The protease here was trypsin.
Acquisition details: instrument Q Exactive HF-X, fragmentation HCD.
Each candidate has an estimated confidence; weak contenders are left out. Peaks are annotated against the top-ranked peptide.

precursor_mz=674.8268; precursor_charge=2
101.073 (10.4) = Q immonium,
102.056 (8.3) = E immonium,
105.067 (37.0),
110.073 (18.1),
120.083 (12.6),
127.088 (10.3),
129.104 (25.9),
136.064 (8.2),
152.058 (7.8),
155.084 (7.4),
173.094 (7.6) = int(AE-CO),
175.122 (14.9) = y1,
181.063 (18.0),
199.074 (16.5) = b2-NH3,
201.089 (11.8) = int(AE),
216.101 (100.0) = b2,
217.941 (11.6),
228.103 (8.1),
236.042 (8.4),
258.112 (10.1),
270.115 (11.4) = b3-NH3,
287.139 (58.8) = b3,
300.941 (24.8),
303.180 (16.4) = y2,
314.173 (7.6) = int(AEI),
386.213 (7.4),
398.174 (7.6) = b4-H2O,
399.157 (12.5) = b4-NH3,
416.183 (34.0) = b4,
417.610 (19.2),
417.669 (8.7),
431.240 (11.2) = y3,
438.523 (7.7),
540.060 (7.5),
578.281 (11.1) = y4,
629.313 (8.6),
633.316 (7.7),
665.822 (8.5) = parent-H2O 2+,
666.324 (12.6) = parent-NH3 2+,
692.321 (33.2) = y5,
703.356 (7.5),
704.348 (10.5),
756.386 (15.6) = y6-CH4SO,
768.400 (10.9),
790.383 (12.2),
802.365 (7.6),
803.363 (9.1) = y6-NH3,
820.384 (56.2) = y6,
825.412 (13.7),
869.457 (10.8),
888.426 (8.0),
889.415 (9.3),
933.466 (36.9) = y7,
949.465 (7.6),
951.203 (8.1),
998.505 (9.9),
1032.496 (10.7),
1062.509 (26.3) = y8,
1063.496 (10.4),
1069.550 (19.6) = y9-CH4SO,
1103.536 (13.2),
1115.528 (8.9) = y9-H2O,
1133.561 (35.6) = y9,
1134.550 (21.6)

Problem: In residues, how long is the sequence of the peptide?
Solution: 11 residues long.

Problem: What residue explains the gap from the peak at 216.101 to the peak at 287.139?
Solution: Spacing 71.038 -> alanine (A), residue mass 71.037.

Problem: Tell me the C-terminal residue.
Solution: Arginine, i.e. R.

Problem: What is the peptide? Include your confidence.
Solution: SQAEIQNM(+15.99)QQR
Chance of being right: 0.99

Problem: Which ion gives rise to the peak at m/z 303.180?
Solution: The ion at m/z 303.180 is y2, corresponding to the last 2 residues (QR), charge 1+.

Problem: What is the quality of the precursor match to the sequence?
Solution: Error in ppm: +14.0 (calculated m/z 674.8173).

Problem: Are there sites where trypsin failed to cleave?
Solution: No, none.

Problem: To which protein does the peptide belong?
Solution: Protein GrpE (grpE, A0AB35FX29, Leuconostoc gelidum), residues 61 to 71 (other genes whose proteins hold it: 1).